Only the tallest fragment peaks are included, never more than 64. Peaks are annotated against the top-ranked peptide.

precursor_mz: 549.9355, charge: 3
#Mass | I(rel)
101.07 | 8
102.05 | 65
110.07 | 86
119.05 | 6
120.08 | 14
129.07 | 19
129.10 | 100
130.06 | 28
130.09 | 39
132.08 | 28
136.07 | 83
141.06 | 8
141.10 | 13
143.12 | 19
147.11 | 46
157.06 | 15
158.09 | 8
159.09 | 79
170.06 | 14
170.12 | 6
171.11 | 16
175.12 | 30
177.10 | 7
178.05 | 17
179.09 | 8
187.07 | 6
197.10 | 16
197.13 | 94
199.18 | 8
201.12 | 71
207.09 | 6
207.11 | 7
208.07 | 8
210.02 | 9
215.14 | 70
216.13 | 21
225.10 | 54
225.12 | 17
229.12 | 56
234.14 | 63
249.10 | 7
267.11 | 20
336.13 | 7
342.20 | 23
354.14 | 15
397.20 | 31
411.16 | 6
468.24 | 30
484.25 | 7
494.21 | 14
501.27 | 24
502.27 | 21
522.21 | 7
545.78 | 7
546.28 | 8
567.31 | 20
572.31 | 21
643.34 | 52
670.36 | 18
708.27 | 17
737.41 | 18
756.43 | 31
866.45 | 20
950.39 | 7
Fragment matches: y1 at 147.11 | y2 at 234.14 | y3 at 397.20 | y4 at 468.24 | y5 at 567.31 | y7 at 737.41 | y8 at 866.45 | y10²⁺ at 545.78 | y1-H2O at 129.10 | y1-NH3 at 130.09 | y2-H2O at 216.13 | b2-H2O at 225.12 | b8-H2O at 950.39 | a1 at 102.05 | a2 at 215.14 | int GI-CO at 143.12 | int GI at 171.11 | int EG at 187.07 | int SH-CO at 197.10 | int SH-H2O at 207.09 | int SH at 225.10 | int HE-H2O at 249.10 | int HE at 267.11 | int SHE-H2O at 336.13 | int SHE at 354.14 | immonium H at 110.07 | immonium Y at 136.07 | immonium W at 159.09
Peptide call: ELEWSHEGIVAYSK
Probability: 99%
Modifications: none
Calculated monoisotopic mass: 1646.7940 Da
Protein's organism: Streptomyces coelicolor
Observed mass: 1646.785 Da

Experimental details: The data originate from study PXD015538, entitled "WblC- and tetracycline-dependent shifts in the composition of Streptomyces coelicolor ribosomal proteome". Organism: Streptomyces coelicolor A3(2). Conditions of this sample: strain: A3(2); material: 70S ribosome fraction; genotype: wild type; treatment: untreated. Proteins were digested with trypsin. Measured on Q Exactive (HCD).